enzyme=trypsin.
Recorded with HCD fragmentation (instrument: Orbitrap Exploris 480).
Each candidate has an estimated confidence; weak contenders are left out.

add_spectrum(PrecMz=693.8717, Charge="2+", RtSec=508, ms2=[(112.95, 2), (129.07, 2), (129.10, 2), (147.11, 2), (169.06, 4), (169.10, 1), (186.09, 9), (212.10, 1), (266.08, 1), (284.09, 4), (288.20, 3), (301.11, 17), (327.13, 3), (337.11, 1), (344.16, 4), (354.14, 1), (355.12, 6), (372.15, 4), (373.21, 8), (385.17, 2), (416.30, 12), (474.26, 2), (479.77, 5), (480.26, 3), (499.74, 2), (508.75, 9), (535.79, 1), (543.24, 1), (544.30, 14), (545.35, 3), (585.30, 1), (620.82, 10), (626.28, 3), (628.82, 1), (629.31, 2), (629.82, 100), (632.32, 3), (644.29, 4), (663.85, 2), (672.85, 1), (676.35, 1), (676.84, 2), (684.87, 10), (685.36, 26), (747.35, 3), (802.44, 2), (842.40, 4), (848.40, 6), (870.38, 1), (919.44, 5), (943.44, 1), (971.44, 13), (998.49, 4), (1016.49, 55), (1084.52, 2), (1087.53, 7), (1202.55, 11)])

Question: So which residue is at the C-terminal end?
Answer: It is lysine (K).

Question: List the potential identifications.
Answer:
1) LGEERQEELRK (prob. 0.99)

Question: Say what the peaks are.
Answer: 685.36 prec-NH3²⁺, 544.30 y8²⁺, 971.44 b8, 416.30 y3, 620.82 b10²⁺, 684.87 prec-H2O²⁺, 479.77 y7²⁺, 842.40 b7, 129.10 y1-H2O, 802.44 y6, 147.11 y1, 1084.52 b9, 585.30 b5, 943.44 a8, 535.79 y8-NH3²⁺, 628.82 y10-NH3²⁺
Probably mixed in: GQDAPATDSATPEK (2+, m/z 694.32): 186.09 b2, 301.11 b3, 372.15 b4, 373.21 y3, 474.26 y4, 632.32 y6, 848.40 y8, 919.44 y9, 1016.49 y10, 1087.53 y11, 1202.55 y12